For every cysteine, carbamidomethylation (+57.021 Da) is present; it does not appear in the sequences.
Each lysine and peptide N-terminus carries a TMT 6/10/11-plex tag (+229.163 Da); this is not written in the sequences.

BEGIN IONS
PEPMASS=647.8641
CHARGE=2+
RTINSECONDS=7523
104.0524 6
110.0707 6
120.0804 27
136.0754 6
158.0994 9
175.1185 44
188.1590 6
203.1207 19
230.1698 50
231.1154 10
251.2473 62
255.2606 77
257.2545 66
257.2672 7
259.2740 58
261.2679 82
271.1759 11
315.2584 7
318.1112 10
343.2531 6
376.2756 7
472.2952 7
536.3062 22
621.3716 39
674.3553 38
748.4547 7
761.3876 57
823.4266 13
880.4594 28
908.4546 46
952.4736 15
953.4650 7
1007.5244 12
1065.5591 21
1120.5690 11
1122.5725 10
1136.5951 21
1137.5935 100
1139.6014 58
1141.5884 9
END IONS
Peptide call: LESDSFVIR, confident, 99%
Formula: C55[13C]4H96N13[15N]O18
Theoretical neutral mass: 1293.7132 Da
Mass error: +0.4 ppm
Intensity explained: 37%
Cleavages seen: 7 of 8
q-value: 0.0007
Species: Mytilus galloprovincialis
Observed mass: 1293.714 Da
Residues the ladder does not order: S3-D4
Interpreted peaks:
m/z 120.08: immonium F
m/z 175.12: y1
m/z 230.17: whole tag
m/z 271.18: y2-NH3
m/z 315.26: a1
m/z 343.25: b1
m/z 472.30: b2
m/z 621.37: y5
m/z 674.36: b4
m/z 761.39: b5
m/z 823.43: y7
m/z 880.46: a6
m/z 908.45: b6
m/z 952.47: y8
m/z 1007.52: b7

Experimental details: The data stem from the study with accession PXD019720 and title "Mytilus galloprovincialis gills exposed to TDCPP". Species of origin: Mytilus galloprovincialis. Conditions of this sample: run type: fraction series; material: gills; mixed conditions: control, solvent control (acetone) and TDCPP 10 µg/L at 7 and 28 days; extract: high pH reversed-phase peptide fraction; fraction: fraction 4. Proteins were cut into peptides with trypsin. The mass spectrometer used for acquisition was LTQ Orbitrap Elite.